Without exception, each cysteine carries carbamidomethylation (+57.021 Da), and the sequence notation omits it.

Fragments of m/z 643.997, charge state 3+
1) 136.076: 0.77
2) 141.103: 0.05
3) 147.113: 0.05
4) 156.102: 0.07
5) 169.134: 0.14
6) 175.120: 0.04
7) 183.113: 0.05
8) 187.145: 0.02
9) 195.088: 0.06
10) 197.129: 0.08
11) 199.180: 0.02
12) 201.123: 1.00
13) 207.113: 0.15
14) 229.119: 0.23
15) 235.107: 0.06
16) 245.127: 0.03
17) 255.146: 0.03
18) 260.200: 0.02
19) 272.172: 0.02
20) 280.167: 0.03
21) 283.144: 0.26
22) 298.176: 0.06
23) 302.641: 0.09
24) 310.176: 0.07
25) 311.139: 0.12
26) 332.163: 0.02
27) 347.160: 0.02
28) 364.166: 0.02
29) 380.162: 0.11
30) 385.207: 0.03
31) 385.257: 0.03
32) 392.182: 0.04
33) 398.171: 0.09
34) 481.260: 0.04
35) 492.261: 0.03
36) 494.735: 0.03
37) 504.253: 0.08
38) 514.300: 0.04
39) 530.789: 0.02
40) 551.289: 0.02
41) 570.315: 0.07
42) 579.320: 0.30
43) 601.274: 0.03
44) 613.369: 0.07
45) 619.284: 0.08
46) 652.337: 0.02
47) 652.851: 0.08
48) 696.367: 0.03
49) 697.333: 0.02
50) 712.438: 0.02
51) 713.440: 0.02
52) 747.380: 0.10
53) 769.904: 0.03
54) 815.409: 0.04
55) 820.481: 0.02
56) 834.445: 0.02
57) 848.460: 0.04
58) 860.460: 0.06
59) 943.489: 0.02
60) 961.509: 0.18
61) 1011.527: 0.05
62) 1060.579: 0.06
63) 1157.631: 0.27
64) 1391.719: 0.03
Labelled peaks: 147.11 -> y1 +K | 310.18 -> y2 +Y | 504.25 -> y4 +GH | 619.28 -> y5 +D | 747.38 -> y6 +K | 860.46 -> y7 +I | 961.51 -> y8 +T | 481.26 -> y8^2 | 1060.58 -> y9 +V | 530.79 -> y9^2 | 1157.63 -> y10 +P | 579.32 -> y10^2 | 652.85 -> y11^2 +F | 1391.72 -> y12 +S | 696.37 -> y12^2 | 769.90 -> y13^2 +F | 229.12 -> b2 +DI | 392.18 -> b3 +Y | 601.27 -> y5-H2O | 943.49 -> y8-H2O | 570.32 -> y10-H2O^2 | 201.12 -> a2 | 169.13 -> int(PV-CO) | 195.09 -> int(GH) | 197.13 -> int(PV) | 207.11 -> int(FS-CO) | 235.11 -> int(FS) | 245.13 -> int(FP) | 280.17 -> int(PVT-H2O) | 283.14 -> int(YF-CO) | 298.18 -> int(PVT) | 311.14 -> int(YF) | 332.16 -> int(SFP) | 380.16 -> int(YFS-H2O) | 398.17 -> int(YFS) | 136.08 -> imm. Y
First choice: DIYFSFPVTIKDGHYK
Certainty: very high
Molecular formula: C93H132N20O25
Monoisotopic mass: 1928.9672 Da
Bonds covered: 13 of 15
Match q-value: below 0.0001
From protein: Malate dehydrogenase, cytoplasmic (EmuJ_000417100, A0A068Y451)
Protein's organism: Echinococcus multilocularis
Neutral mass: 1928.969 Da

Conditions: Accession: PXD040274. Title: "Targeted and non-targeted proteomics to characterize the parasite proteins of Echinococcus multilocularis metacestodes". The sample analysed here came from Echinococcus multilocularis. Sample details: material: metacestode vesicle tissue; method: nanoLC C18, Q Exactive, data-dependent label-free. The protease used was trypsin. Dissociation method: HCD.